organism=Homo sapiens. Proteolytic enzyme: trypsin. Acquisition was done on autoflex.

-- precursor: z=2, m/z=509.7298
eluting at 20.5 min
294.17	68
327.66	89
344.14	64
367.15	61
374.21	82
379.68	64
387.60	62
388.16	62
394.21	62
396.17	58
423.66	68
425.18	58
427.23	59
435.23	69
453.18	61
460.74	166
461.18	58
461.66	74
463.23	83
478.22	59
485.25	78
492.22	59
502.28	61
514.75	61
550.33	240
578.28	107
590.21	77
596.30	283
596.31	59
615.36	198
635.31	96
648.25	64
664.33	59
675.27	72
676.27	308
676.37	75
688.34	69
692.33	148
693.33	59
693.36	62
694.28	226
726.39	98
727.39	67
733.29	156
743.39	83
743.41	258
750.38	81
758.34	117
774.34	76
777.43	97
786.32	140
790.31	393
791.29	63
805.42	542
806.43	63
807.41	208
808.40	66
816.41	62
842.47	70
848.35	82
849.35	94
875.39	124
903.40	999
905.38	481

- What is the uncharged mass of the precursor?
  First m/z − 1.00728, then × 2: 1017.445 Da.

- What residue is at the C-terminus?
  Proline, written P.

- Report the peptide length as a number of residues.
  Its length is 10 residues.

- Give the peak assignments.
  694.28 = y6, 396.17 = y7²⁺ +P, 848.35 = y8 +G, 905.38 = y9 +G, 453.18 = y9²⁺, 550.33 = b6, 774.34 = b8 +S[Phospho]G, 903.40 = b9 +E, 596.30 = y6-H3PO4, 676.27 = y6-H2O, 693.36 = y7-H3PO4, 750.38 = y8-H3PO4, 807.41 = y9-H3PO4, 676.37 = b8-H3PO4, 805.42 = b9-H3PO4, 875.39 = a9, 460.74 = parent-H3PO4²⁺

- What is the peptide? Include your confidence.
  1) LGGPPKS[Phospho]GEP, probability 99%

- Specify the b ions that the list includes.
  b6, b8 and b9.

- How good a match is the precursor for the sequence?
  theoretical_mz=509.7339; error=-8.0 ppm.

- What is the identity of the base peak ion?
  The m/z 903.40 peak is b9, meaning the first 9 residues (LGGPPKSGE), charge 1+.